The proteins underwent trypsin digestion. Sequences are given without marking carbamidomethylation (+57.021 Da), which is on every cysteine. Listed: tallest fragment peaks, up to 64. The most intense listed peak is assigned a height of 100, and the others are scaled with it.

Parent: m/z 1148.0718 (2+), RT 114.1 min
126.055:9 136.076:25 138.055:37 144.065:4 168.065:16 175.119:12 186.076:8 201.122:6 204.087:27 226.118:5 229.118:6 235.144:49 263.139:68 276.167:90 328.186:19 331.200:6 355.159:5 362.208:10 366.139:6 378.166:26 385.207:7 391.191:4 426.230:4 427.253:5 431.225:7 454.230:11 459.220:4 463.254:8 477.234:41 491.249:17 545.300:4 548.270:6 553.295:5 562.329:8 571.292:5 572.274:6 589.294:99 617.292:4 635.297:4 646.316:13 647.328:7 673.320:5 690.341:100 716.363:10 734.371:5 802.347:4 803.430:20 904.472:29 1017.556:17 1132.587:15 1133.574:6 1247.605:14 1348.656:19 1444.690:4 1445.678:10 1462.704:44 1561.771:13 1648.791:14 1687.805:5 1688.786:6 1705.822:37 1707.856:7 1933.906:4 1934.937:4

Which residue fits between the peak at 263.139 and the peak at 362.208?
Gap: 99.069 | Match: valine (V) | Residue mass: 99.068

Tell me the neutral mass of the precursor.
Mass (neutral) 2294.129 Da, computed as (m/z − 1.00728) × 2.

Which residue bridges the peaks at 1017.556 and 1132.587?
A residue mass of 115.027, that of aspartate (D), matches the observed gap of 115.031.

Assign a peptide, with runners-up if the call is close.
VYVDIGSVNTDDLTITPTDTR - near certain

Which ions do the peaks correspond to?
136.08 [immonium Y] | 175.12 [y1] | 201.12 [int DI-CO] | 229.12 [int DI] | 235.14 [a2] | 263.14 [b2] | 276.17 [y2] | 328.19 [int VDI] | 362.21 [b3] | 378.17 [int YVD] | 385.21 [int VDIG] | 391.19 [y3] | 459.22 [b4-H2O] | 477.23 [b4] | 491.25 [int YVDI] | 589.29 [y5] | 673.32 [y6-NH3] | 690.34 [y6] | 716.36 [b7-H2O] | 734.37 [b7] | 803.43 [y7] | 904.47 [y8] | 1017.56 [y9] | 1132.59 [y10] | 1247.61 [y11] | 1348.66 [y12] | 1444.69 [y13-H2O] | 1445.68 [y13-NH3] | 1462.70 [y13] | 1561.77 [y14] | 1648.79 [y15] | 1687.81 [y16-H2O] | 1688.79 [y16-NH3] | 1705.82 [y16]

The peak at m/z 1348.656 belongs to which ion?
The ion y12 gives the peak at m/z 1348.656; it corresponds to the last 12 residues (TDDLTITPTDTR), charge 1+.